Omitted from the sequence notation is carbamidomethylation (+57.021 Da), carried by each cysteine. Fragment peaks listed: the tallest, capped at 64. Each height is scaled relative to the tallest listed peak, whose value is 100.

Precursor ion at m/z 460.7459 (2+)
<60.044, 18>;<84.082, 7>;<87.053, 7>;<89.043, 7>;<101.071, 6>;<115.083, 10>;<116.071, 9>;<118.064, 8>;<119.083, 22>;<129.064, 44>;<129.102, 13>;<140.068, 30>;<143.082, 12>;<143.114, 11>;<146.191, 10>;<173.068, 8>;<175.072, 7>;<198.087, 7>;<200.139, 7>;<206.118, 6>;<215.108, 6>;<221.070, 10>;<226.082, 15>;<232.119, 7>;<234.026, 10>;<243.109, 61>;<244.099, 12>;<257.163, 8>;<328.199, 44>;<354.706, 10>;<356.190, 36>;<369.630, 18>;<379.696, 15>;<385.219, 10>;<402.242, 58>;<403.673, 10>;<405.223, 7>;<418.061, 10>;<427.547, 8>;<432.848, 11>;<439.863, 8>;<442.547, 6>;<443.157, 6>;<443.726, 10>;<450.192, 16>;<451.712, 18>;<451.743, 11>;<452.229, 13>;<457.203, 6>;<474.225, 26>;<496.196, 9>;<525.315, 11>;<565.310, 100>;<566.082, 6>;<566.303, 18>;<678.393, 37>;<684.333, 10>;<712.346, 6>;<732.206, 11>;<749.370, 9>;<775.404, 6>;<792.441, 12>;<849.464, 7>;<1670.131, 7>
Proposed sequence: AGNLYNLR
How sure: 90%
PTMs: none; Chemical formula: C40H65N13O12; Theoretical neutral mass: 919.4876 Da; Share of listed intensity explained: 47%; Cleavages seen: 5 of 7; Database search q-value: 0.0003; Observed mass: 919.477 Da; Order taken from the database: N6-R8
Interpreted peaks:
<60.044, 18> <?>;<84.082, 7> <?>;<87.053, 7> <?>;<89.043, 7> <?>;<101.071, 6> <a2+>;<115.083, 10> <?>;<116.071, 9> <?>;<118.064, 8> <?>;<119.083, 22> <?>;<129.064, 44> <b2+>;<129.102, 13> <?>;<140.068, 30> <?>;<143.082, 12> <?>;<143.114, 11> <?>;<146.191, 10> <?>;<173.068, 8> <?>;<175.072, 7> <?>;<198.087, 7> <?>;<200.139, 7> <?>;<206.118, 6> <?>;<215.108, 6> <?>;<221.070, 10> <?>;<226.082, 15> <b3-NH3+>;<232.119, 7> <?>;<234.026, 10> <?>;<243.109, 61> <b3+>;<244.099, 12> <?>;<257.163, 8> <?>;<328.199, 44> <a4+>;<354.706, 10> <?>;<356.190, 36> <b4+>;<369.630, 18> <?>;<379.696, 15> <?>;<385.219, 10> <y3-NH3+>;<402.242, 58> <y3+>;<403.673, 10> <?>;<405.223, 7> <?>;<418.061, 10> <?>;<427.547, 8> <?>;<432.848, 11> <?>;<439.863, 8> <?>;<442.547, 6> <?>;<443.157, 6> <?>;<443.726, 10> <?>;<450.192, 16> <?>;<451.712, 18> <?>;<451.743, 11> <parent-H2O++>;<452.229, 13> <parent-NH3++>;<457.203, 6> <?>;<474.225, 26> <?>;<496.196, 9> <?>;<525.315, 11> <?>;<565.310, 100> <y4+>;<566.082, 6> <?>;<566.303, 18> <?>;<678.393, 37> <y5+>;<684.333, 10> <?>;<712.346, 6> <?>;<732.206, 11> <?>;<749.370, 9> <?>;<775.404, 6> <y6-NH3+>;<792.441, 12> <y6+>;<849.464, 7> <y7+>;<1670.131, 7> <?>

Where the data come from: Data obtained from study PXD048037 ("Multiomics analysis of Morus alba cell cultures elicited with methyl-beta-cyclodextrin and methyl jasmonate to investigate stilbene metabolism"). Sampled organism(s): Morus alba. Sample details: material: suspension culture cells; extract: total protein, phenol extraction, tryptic digest. Protease used: trypsin. Fragmentation: CID; instrument: 6550 iFunnel Q-TOF LC/MS.